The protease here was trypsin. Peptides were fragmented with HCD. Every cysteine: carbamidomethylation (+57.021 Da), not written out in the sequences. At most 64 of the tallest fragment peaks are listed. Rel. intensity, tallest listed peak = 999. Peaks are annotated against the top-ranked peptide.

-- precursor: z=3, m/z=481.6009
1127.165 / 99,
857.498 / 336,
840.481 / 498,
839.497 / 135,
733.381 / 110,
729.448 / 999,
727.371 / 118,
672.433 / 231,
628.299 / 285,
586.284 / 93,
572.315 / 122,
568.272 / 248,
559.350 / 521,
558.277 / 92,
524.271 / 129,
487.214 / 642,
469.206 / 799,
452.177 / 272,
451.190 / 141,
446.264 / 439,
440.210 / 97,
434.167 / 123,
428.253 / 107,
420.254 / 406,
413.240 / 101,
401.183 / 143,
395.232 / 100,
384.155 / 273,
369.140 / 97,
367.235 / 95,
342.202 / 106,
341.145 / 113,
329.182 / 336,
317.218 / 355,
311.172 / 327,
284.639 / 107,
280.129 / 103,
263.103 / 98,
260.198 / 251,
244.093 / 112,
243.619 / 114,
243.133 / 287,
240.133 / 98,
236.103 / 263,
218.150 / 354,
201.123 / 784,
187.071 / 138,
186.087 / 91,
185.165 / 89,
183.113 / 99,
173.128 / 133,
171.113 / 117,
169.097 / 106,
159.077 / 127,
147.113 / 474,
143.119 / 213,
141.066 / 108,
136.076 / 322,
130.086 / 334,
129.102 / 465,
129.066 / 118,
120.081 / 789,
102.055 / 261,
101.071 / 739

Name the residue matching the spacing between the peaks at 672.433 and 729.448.
The gap is 57.015, which matches glycine (G), residue mass 57.021.

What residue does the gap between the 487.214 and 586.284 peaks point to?
Gap of 99.070 observed, consistent with residue mass 99.068 for valine (V).

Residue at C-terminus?
Lysine (K).

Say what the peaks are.
y1+ +K at 147.11, y2+ +A at 218.15, y3+ +V at 317.22, y4+ +E at 446.26, y5+ +L at 559.35, y6+ +L at 672.43, y7+ +G at 729.45, y8+ +Q at 857.50, b2+ +QG at 186.09, b5+ +AET at 487.21, b6+ +V at 586.28, y1-H2O+ at 129.10, y1-NH3+ at 130.09, y2-NH3+ at 201.12, y4-H2O+ at 428.25, y8-H2O+ at 839.50, y8-NH3+ at 840.48, y8-H2O++ at 420.25, b4-NH3+ at 369.14, b5-H2O+ at 469.21, b6-H2O+ at 568.27, a1+ at 101.07, int GA at 129.07, int GL-CO at 143.12, int GL at 171.11, int LE at 243.13, int TVQ-H2O at 311.17, int TVQ at 329.18, int LEV at 342.20, int GLLE at 413.24, Imm-E at 102.06

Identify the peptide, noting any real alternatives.
1) QGAETVQGLLEVAK, probability 99%

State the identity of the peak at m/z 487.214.
The peak at m/z 487.214 belongs to b5+, i.e. the first 5 residues (QGAET), charge 1+.

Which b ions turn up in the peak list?
b2, b5 and b6.